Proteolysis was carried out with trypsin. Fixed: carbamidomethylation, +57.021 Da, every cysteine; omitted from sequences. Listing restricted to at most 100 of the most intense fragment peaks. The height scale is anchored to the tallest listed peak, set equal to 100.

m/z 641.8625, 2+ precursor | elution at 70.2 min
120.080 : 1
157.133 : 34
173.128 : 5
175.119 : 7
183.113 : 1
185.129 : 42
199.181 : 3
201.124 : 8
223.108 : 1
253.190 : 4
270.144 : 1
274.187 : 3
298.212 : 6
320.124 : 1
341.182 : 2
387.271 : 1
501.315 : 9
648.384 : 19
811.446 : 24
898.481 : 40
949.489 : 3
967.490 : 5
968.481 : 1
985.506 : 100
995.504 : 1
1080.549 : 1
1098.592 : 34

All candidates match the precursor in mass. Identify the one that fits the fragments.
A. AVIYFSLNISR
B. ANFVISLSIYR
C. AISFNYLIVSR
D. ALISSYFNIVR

ALISSYFNIVR, candidate D. The b and y ions that match come to 1 for A, 1 for B, 3 for C and 11 for D.

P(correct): 99%
Explained peaks:
ion	m/z
imm. F	120.080
a2	157.133
int(IS-CO)	173.128
y1	175.119
int(IS-H2O)	183.113
b2	185.129
int(IS)	201.124
y2	274.187
b3	298.212
y3	387.271
y4	501.315
y5	648.384
y6	811.446
y7	898.481
y8-H2O	967.490
y8-NH3	968.481
y8	985.506
y9	1098.592